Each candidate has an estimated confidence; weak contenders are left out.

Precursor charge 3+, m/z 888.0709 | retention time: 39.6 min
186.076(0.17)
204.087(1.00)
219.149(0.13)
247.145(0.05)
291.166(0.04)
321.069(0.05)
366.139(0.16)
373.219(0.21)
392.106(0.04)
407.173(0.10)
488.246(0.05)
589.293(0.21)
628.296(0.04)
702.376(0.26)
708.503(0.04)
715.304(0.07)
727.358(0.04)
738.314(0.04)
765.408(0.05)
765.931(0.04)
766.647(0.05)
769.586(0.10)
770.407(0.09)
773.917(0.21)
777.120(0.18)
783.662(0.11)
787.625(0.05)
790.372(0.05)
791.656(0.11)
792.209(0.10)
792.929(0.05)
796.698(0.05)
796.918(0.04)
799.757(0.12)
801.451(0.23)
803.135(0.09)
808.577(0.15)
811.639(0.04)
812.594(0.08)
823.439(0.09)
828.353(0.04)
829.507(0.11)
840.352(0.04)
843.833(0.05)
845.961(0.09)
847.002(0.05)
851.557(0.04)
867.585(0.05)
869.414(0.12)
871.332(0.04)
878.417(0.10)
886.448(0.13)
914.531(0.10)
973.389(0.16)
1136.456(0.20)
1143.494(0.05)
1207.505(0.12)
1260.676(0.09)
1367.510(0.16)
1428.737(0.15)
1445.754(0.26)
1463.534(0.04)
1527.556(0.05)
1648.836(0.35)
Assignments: 373.219 y(3), 488.246 y(4), 589.293 y(5), 702.376 y(6), 801.451 y(7), 914.531 y(8), 1260.676 y(12), 628.296 b(7)-NH3, 727.358 b(8)-NH3, 186.076 oxonium HexNAc-H2O, 204.087 oxonium HexNAc, 366.139 oxonium HexHexNAc, 1445.754 Y0, 1648.836 Y1
Assignment: AN[Glycan:HexNAc2Hex5]STGTLVITDPTR [90%]
PTMs: an N-glycan of composition HexNAc2Hex5 on N2; Molecular formula: C106H180N20O58; Theoretical neutral mass: 2661.1750 Da; Precursor mass error: +5.9 ppm; Explained intensity: 43%; Bond coverage: 7 of 13; Protein match: Contactin-1 (CNTN1, Q12860); Organism: Homo sapiens; Neutral mass: 2661.191 Da

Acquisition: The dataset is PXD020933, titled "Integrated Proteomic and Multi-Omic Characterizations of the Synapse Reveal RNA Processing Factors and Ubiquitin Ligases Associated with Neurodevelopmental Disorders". Organisms in this study: Homo sapiens and Mus musculus. The sample: strain: hiPSC-derived induced neurons; material: induced neurons; time: 3 weeks; extract: postsynaptic density fraction. The sample was digested using trypsin. Tandem mass spectra were obtained on Q Exactive by means of HCD fragmentation.